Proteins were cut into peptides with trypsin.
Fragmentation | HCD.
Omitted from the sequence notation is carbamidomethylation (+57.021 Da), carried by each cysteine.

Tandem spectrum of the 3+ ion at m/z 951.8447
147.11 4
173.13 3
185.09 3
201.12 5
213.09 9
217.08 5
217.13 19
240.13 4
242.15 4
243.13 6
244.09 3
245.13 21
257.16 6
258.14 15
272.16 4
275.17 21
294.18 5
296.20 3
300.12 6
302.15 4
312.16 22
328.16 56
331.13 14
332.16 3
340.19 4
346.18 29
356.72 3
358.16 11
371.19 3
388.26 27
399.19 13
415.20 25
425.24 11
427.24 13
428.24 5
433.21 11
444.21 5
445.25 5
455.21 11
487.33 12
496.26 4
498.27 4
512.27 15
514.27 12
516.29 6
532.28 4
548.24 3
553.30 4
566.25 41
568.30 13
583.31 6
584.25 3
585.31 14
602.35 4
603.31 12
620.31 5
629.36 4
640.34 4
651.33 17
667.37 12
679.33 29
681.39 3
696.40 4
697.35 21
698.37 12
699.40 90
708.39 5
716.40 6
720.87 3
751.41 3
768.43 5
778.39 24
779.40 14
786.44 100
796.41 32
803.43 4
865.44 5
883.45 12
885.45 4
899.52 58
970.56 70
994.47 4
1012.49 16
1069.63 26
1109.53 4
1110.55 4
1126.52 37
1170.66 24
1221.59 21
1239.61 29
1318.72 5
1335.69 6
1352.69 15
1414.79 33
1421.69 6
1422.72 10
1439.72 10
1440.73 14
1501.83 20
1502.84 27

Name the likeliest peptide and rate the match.
EPLEDIVSENLISPFTVALSPDVIQK
Match confidence: 98%

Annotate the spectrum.
147.11 [y1]; 173.13 [internal-IS-CO]; 185.09 [internal-SP]; 201.12 [internal-IS]; 213.09 [internal-PD]; 217.08 [internal-SE]; 217.13 [internal-PF-CO]; 242.15 [internal-IQ]; 243.13 [internal-LE]; 245.13 [internal-PF]; 257.16 [y2-H2O]; 258.14 [y2-NH3]; 272.16 [internal-TVA]; 275.17 [y2]; 300.12 [internal-SPD]; 312.16 [internal-PDV]; 328.16 [internal-PFT-H2O]; 331.13 [internal-SEN]; 332.16 [internal-SPF]; 340.19 [b3]; 346.18 [internal-PFT]; 358.16 [internal-LED]; 388.26 [y3]; 399.19 [internal-SPDV]; 425.24 [internal-PDVI]; 433.21 [internal-SPFT]; 444.21 [internal-SENL]; 445.25 [internal-ISPF]; 455.21 [internal-PLED]; 487.33 [y4]; 553.30 [internal-PDVIQ]; 566.25 [b5-H2O]; 568.30 [internal-PLEDI]; 584.25 [b5]; 602.35 [y5]; 667.37 [internal-PLEDIV]; 679.33 [b6-H2O]; 681.39 [y6-H2O]; 697.35 [b6]; 699.40 [y6]; 751.41 [y14(2+)]; 768.43 [y7-H2O]; 778.39 [b7-H2O]; 786.44 [y7]; 796.41 [b7]; 865.44 [b8-H2O]; 883.45 [b8]; 899.52 [y8]; 970.56 [y9]; 994.47 [b9-H2O]; 1012.49 [b9]; 1069.63 [y10]; 1126.52 [b10]; 1170.66 [y11]; 1221.59 [b11-H2O]; 1239.61 [b11]; 1335.69 [b12-NH3]; 1352.69 [b12]; 1414.79 [y13]; 1422.72 [b13-NH3]; 1439.72 [b13]; 1440.73 [b13 iso1]; 1501.83 [y14]; 1502.84 [y14 iso1]